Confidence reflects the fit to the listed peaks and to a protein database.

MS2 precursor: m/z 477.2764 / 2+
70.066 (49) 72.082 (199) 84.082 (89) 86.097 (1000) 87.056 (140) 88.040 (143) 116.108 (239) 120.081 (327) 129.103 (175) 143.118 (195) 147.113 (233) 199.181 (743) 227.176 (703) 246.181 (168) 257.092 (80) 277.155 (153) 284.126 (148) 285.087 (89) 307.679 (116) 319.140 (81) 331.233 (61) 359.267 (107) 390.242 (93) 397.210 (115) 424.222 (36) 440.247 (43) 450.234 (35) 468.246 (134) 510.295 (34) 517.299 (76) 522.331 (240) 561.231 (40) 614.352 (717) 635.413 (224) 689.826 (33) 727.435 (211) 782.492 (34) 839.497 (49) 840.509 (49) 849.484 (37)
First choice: NGFIYLVK, secure
Precursor error: +0.0 ppm
Bond coverage: 7 of 7
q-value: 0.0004
Source protein: Heterochromatin protein 1 (PF3D7_1220900, Q8I5K4)
Protein positions: 21-28
Observed mass: 952.538 Da
Order taken from the database: none
Identified fragments:
72.082  imm. V
84.082  imm. K-NH3
86.097  imm. L/I
87.056  a1+
120.081  imm. F
129.103  y1-H2O+
147.113  y1+
246.181  y2+
319.140  b3+
359.267  y3+
424.222  internal-FIY
522.331  y4+
635.413  y5+
782.492  y6+
839.497  y7+

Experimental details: This sample is of Plasmodium falciparum 3D7 origin. The sample: strain: 3D7. Enzymatic digestion was performed using trypsin. Instrument: Q Exactive HF-X; fragmentation: HCD.